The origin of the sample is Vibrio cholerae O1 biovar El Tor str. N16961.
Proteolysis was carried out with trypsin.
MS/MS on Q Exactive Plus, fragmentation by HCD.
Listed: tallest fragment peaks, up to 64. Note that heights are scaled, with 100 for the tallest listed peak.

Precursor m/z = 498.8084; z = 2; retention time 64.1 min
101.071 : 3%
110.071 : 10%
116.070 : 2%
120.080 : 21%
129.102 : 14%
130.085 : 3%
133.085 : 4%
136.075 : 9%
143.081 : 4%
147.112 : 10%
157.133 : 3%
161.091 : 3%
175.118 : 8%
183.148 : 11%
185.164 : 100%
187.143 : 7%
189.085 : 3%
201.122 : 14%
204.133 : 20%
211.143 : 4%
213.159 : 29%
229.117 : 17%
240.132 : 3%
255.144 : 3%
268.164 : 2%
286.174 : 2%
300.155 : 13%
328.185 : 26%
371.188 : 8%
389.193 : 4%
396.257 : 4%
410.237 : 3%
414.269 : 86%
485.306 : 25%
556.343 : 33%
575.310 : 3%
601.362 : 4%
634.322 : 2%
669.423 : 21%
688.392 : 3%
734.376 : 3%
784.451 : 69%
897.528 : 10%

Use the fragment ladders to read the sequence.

From precursor m/z 498.8084 and charge 2+, the neutral mass comes to 995.602 Da.

y series | from C-terminus | start H2O + H+ (19.018):
y1 147.112: +128.094 = K
y2 204.133: +57.021 = G
y4 414.269: +210.136 = a gap consistent with L/I + P
y5 485.306: +71.037 = A
y6 556.343: +71.037 = A
y7 669.423: +113.080 = L/I
y8 784.451: +115.028 = D
y9 897.528: +113.077 = L/I
From the last y ion up to MH+: 99.08 = V

b-ion ladder, read starting at the N-terminus, from a single proton (1.007):
b2 213.159: +212.152 = a gap consistent with L/I + V
b3 328.185: +115.026 = D

Putting the steps together: VLDLAA{210.136}GK. This is not a full sequence. I and L are not distinguished.

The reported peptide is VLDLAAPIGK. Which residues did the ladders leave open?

- PI: calculated 210.137, observed 210.136
Total: 995.602 Da calculated, 995.602 Da from the precursor.

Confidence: 0.99
Labelled peaks:
y1-H2O	129.102
y1-NH3	130.085
internal AA	143.081
y1	147.112
internal PI-CO	183.148
a2	185.164
internal LD-CO	201.122
y2	204.133
internal PI	211.143
b2	213.159
internal LD	229.117
internal AAP	240.132
internal PIG	268.164
internal DLA	300.155
b3	328.185
internal DLAA	371.188
y4-H2O	396.257
y4	414.269
y5	485.306
y6	556.343
y7	669.423
y8	784.451
y9	897.528